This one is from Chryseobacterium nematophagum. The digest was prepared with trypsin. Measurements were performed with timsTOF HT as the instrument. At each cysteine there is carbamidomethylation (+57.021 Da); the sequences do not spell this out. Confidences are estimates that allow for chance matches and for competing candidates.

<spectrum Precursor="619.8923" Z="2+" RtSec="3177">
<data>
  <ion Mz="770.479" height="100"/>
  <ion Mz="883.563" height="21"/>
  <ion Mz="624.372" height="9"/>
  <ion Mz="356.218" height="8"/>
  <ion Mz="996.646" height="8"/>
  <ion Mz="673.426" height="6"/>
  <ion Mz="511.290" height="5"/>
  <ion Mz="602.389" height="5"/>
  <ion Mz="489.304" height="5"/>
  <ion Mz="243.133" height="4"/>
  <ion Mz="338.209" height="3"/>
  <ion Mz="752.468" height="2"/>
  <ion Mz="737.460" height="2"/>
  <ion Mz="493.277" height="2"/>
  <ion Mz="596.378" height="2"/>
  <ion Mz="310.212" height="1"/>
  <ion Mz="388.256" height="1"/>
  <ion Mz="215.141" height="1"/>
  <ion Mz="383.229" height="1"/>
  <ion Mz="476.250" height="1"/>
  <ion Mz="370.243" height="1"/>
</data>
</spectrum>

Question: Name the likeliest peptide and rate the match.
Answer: ELILPALTQIK [99%]

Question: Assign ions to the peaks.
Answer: 215.141 -> a2 | 243.133 -> b2 | 338.209 -> b3-H2O | 356.218 -> b3 | 370.243 -> y3-H2O | 383.229 -> internal PALT | 388.256 -> y3 | 489.304 -> y4 | 511.290 -> internal PALTQ | 602.389 -> y5 | 624.372 -> internal PALTQI | 673.426 -> y6 | 752.468 -> y7-H2O | 770.479 -> y7 | 883.563 -> y8 | 996.646 -> y9

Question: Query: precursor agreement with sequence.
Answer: By calculation the m/z is 619.8896, which means an error of +4.4 ppm.

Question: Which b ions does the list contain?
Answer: b2 and b3.

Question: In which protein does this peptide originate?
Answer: TlpA family protein disulfide reductase (D1632_04710, A0A3M7LEG8), residues 125 to 135 (shared; other genes: 1).